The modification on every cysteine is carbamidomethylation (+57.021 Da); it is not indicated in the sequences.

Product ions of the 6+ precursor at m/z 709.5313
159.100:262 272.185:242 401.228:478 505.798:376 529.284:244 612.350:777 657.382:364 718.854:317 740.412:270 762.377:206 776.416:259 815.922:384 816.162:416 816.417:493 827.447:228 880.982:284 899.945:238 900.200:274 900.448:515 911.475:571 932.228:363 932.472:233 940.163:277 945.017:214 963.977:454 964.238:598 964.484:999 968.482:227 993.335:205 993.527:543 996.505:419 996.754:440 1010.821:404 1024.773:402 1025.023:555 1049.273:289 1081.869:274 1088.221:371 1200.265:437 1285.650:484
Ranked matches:
  EAPSPLMIHSPQMSQFQSLTHQSPPQQNVQPKKQELR - 0.90
PTMs: none | Precursor error: +2.9 ppm | Backbone bonds with an ion: 15 of 36 | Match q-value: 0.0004 | Source protein: Bromodomain-containing protein 4 (BRD4, O60885) | Residues: 1061-1097 | Taxon: Homo sapiens | Residues the ladder does not order: E1-H9, S10-M13, Q15-F16, S18-H21, S23-P25, N28-V29, Q30-K32
Labelled peaks: 159.100 (z1) | 272.185 (z2) | 401.228 (z3) | 505.798 (z8++) | 529.284 (z4) | 612.350 (z10++) | 657.382 (z5) | 718.854 (c13++) | 740.412 (z12++) | 762.377 (c14++) | 776.416 (z20+++) | 880.982 (z15++) | 899.945 (c16++) | 945.017 (z16++) | 963.977 (c17++) | 964.484 (c17++ isotope) | 993.527 (c9) | 1010.821 (c27+++) | 1081.869 (c29+++)

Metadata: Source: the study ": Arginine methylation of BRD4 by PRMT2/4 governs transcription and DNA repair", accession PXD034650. The sample under study is from Homo sapiens. The sample: strain: HEK293T; material: Myc-BRD4 immunoprecipitate gel band; genotype: overexpression of Myc-BRD4. Protein digestion was performed with trypsin. Fragmentation by ETD; spectra measured on Orbitrap Fusion Lumos.